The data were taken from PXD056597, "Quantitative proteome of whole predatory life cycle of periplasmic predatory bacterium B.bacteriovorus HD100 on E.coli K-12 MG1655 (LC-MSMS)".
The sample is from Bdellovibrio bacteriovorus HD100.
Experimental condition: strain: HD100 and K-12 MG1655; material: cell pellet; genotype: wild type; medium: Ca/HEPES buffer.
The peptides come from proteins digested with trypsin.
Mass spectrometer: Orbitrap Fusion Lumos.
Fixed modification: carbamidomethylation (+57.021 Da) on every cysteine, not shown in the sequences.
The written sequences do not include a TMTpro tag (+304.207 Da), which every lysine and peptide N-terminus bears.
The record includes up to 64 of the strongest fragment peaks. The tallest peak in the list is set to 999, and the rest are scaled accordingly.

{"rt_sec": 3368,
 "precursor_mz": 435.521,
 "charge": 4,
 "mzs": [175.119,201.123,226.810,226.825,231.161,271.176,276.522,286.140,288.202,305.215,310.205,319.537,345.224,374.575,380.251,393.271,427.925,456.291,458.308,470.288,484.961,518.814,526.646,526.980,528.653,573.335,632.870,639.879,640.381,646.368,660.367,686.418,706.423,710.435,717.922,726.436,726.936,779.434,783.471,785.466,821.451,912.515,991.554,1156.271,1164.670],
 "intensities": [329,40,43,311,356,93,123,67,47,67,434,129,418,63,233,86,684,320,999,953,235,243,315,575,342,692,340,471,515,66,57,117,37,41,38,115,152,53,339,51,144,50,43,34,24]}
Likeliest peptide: RPIREPIDLGIR - 65%; RPIREPLDLGIR - 35%
Neutral mass: 1738.055 Da
Labelled peaks, taking the likeliest candidate:
175.119: y(1)
288.202: y(2)
345.224: y(3)
458.308: y(4)
573.335: y(5)
686.418: y(6)
783.471: y(7)
912.515: y(8)
639.879: y(11)^2
231.161: b(1)^2
276.522: b(4)^3
319.537: b(5)^3
427.925: b(8)^3
726.436: b(10)^2
271.176: y(2)-NH3
1164.670: y(10)-NH3
470.288: b(5)-NH3^2
518.814: b(6)-NH3^2
632.870: b(8)-NH3^2
717.922: b(10)-NH3^2
286.140: int DLG
706.423: int PIREPI
305.215: cleaved tag
640.381: y(11)^2 M+1
726.936: b(10)^2 M+1